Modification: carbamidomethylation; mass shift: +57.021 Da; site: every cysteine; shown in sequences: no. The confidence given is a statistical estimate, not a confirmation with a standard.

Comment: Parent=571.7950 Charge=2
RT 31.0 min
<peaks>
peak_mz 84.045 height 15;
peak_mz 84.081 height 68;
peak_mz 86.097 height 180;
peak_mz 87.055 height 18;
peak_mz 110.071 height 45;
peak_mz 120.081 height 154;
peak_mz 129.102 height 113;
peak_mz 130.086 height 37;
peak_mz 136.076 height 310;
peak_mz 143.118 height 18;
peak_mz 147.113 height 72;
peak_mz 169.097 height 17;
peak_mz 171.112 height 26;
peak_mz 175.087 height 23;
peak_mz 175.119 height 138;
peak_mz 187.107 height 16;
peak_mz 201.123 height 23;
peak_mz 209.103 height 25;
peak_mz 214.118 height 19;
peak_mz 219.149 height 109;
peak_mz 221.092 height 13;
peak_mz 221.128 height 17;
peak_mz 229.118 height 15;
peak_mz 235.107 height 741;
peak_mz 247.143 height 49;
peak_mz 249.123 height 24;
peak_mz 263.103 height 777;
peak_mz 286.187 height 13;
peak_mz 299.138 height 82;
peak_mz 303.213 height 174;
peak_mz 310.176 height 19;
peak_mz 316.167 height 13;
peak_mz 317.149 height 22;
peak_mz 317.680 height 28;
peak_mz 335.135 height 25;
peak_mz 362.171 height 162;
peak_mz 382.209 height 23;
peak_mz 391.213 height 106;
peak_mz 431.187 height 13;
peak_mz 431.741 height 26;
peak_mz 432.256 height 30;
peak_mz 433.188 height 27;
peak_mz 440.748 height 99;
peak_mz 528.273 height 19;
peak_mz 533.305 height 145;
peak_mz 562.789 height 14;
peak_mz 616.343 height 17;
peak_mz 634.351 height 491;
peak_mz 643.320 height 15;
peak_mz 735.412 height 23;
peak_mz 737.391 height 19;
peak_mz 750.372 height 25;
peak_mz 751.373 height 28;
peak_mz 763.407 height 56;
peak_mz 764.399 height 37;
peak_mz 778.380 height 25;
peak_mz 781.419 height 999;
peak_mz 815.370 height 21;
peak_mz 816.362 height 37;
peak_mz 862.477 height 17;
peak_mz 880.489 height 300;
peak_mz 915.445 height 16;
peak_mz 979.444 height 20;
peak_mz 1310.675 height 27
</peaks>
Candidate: DFVFTTEKR - firm
PTMs: none; Formula: C52H79N13O16; Monoisotopic mass: 1141.5768 Da; Error: -1.2 ppm; Share of listed intensity explained: 77%; Bonds covered: 7 of 8; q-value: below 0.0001; Source protein: Dienelactone hydrolase domain-containing protein (SMACR_09573, A0A8S8Z9P7); Protein positions: 181-189; Protein's organism: Sordaria macrospora; Measured neutral mass: 1141.575 Da; Residues the ladder does not order: D1-F2
Annotated peaks: 84.045 -> immonium E-H2O, 84.081 -> immonium K-NH3, 120.081 -> immonium F, 175.119 -> y1, 219.149 -> internal FV-CO, 221.128 -> internal FT-CO, 235.107 -> a2, 247.143 -> internal FV, 249.123 -> internal FT, 263.103 -> b2, 286.187 -> y2-NH3, 303.213 -> y2, 317.680 -> y5^2+, 362.171 -> b3, 382.209 -> y6-H2O^2+, 391.213 -> y6^2+, 431.741 -> y7-H2O^2+, 432.256 -> y3, 440.748 -> y7^2+, 533.305 -> y4, 562.789 -> p-H2O^2+, 616.343 -> y5-H2O, 634.351 -> y5, 763.407 -> y6-H2O, 764.399 -> y6-NH3, 781.419 -> y6, 862.477 -> y7-H2O, 880.489 -> y7

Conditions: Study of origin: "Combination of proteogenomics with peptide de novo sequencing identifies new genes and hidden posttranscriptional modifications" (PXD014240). The sample was taken from Sordaria macrospora. Conditions of this sample: strain: R19027 (wild type); genotype: wild type; genome: PRJNA391581; material: mycelium; time: 7 days; medium: BMM liquid medium; method: trypsin digestion, pH 8. Cleaved with trypsin.